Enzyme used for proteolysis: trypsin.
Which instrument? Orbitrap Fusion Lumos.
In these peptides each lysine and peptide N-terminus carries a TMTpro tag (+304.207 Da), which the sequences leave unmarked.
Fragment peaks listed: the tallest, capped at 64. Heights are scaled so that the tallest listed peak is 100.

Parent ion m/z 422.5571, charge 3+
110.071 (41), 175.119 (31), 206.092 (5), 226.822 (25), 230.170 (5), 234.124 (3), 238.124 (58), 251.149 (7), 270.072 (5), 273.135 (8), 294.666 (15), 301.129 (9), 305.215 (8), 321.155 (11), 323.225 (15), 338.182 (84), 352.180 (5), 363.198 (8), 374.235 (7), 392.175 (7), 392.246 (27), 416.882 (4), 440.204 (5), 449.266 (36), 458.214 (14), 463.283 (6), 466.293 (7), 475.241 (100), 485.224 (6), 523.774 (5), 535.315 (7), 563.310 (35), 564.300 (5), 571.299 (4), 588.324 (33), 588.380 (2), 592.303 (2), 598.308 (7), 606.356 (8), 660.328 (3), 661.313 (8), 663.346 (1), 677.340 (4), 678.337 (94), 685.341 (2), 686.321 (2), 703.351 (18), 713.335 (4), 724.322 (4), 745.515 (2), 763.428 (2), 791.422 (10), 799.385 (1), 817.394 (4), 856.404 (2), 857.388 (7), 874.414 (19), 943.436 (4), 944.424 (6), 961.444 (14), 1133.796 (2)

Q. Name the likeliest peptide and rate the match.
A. SGNDLHYR
Est. probability: 99%
Lower-ranked matches: none in contention

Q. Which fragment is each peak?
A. 110.071 immonium H, 175.119 y1, 238.124 y3++, 251.149 int(LH), 273.135 y6+++, 294.666 y4++, 301.129 int(HY), 305.215 tag ion, 321.155 y2-NH3, 338.182 y2, 352.180 y5++, 392.246 b1, 416.882 prec-NH3+++, 449.266 b2, 458.214 y3-NH3, 475.241 y3, 535.315 a3, 563.310 b3, 571.299 y4-NH3, 588.324 y4, 660.328 b4-H2O, 661.313 b4-NH3, 678.337 b4, 685.341 y5-H2O, 686.321 y5-NH3, 703.351 y5, 763.428 a5, 791.422 b5, 799.385 y6-H2O, 817.394 y6, 856.404 y7-H2O, 857.388 y7-NH3, 874.414 y7